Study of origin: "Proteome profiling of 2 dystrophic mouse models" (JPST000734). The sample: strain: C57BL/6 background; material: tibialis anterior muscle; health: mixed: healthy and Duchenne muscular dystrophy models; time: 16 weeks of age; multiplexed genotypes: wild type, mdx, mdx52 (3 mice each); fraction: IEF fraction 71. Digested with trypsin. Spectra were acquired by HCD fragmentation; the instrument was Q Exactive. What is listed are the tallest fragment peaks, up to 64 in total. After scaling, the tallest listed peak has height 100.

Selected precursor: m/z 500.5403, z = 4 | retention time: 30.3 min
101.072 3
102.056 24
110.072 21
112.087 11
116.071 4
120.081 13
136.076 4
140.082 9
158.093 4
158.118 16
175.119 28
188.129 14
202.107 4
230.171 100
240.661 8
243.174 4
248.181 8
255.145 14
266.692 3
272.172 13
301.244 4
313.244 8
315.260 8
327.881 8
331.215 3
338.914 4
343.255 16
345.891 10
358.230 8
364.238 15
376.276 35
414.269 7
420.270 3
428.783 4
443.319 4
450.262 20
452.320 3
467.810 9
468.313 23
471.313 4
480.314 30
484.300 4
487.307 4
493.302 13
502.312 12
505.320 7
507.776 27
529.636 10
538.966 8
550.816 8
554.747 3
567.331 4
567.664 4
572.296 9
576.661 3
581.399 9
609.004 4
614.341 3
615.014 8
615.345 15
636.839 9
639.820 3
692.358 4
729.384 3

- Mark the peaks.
  102.056: imm(E)
112.087: imm(R-NH3)
158.093: y1-NH3
175.119: y1
230.171: tag ion
243.174: b2^2+
255.145: y2-NH3
272.172: y2
301.244: a1
364.238: b4^2+
420.270: y5-NH3^2+
428.783: y5^2+
450.262: b6^2+
468.313: b2-NH3
484.300: y6-H2O^2+
493.302: y6^2+
507.776: b7^2+
538.966: b10^3+
550.816: y7^2+
572.296: b8^2+
576.661: b11^3+
581.399: b3-NH3
636.839: y9^2+
692.358: y10-H2O^2+

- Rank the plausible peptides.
  [TMT6plex]-VRIEGDN[Deamidated]ENK[TMT6plex]LPR, probability 0.99

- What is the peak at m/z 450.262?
  Peak at m/z 450.262, assigned b6^2+: the first 6 residues (VRIEGD), charge 2+.

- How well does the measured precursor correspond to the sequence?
  Calculation gives m/z 500.5389, hence an error of +2.9 ppm.

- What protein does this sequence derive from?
  RNA-binding protein FXR1 (Fxr1, Q61584), residues 316 to 328.

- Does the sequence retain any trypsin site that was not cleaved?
  After R2 and K10; 2 in total.